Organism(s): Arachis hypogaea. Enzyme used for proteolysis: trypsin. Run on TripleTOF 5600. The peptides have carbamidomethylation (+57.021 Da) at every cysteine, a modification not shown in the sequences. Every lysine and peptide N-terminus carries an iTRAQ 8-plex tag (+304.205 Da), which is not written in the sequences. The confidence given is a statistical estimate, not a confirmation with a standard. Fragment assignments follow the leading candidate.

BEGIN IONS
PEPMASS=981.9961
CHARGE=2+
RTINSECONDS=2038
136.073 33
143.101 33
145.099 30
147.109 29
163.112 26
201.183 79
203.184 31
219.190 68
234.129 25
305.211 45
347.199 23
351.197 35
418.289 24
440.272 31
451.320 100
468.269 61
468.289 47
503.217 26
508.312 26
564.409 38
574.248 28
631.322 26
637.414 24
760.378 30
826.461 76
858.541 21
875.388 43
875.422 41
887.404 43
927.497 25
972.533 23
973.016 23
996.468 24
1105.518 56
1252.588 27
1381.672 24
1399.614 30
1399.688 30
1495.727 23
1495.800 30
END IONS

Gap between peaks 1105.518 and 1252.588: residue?
The separation is 147.070, consistent with phenylalanine (F) at residue mass 147.068.

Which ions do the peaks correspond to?
451.320	y1
564.409	y2
858.541	y4
468.269	b1
760.378	b3
875.422	b4
1105.518	b6
1252.588	b7
1399.614	b8
440.272	a1
973.016	precursor-H2O^2

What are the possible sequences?
YYEDTEFFIK
Assignment confidence: 0.99

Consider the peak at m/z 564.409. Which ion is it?
For m/z 564.409, the assignment is y2: the last 2 residues (IK), charge 1+.